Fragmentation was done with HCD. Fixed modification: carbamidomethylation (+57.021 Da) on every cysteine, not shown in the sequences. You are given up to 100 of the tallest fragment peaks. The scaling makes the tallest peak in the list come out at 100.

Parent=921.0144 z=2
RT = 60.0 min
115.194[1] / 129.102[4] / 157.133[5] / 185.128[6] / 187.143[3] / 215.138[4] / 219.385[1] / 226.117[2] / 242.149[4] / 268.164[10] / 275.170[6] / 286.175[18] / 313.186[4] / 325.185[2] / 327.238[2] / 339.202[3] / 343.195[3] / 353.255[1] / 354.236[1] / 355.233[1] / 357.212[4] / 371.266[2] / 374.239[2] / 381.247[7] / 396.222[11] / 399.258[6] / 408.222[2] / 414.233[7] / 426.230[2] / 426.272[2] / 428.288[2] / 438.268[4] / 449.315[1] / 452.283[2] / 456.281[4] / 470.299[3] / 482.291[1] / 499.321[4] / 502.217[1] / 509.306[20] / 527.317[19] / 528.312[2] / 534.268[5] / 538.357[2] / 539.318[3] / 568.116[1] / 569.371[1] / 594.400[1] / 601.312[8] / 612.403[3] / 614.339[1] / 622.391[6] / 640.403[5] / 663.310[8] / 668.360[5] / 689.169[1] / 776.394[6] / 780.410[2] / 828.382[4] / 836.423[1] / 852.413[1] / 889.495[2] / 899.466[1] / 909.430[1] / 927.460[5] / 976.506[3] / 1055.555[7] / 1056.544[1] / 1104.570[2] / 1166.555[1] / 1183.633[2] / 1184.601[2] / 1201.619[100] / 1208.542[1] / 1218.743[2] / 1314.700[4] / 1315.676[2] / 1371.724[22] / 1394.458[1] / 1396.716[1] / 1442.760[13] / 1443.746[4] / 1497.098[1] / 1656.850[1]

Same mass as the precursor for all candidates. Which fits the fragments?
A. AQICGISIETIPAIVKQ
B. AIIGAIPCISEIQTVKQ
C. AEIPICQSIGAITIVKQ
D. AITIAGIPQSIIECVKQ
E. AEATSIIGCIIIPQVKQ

It is D, AITIAGIPQSIIECVKQ. Per candidate, the matched b and y ions number 3 for A, 5 for B, 2 for C, 18 for D and 2 for E.

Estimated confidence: 99%
Interpreted peaks: a2 at 157.133 | b2 at 185.128 | int IT-CO at 187.143 | int IT at 215.138 | int PQ at 226.117 | int IAG at 242.149 | b3-H2O at 268.164 | y2 at 275.170 | b3 at 286.175 | int IPQ at 339.202 | int TIAG at 343.195 | int IAGI at 355.233 | y3-NH3 at 357.212 | a4 at 371.266 | y3 at 374.239 | b4-H2O at 381.247 | int GIPQ at 396.222 | b4 at 399.258 | int IPQS at 426.230 | b5-H2O at 452.283 | b5 at 470.299 | a6 at 499.321 | b6-H2O at 509.306 | b6 at 527.317 | y4 at 534.268 | int PQSII at 539.318 | y10^2+ at 601.312 | a7 at 612.403 | b7-H2O at 622.391 | b7 at 640.403 | y5 at 663.310 | int PQSIIE at 668.360 | y6 at 776.394 | y8 at 976.506 | y9 at 1104.570 | y10-NH3 at 1184.601 | y10 at 1201.619 | y11 at 1314.700 | y12 at 1371.724 | y13 at 1442.760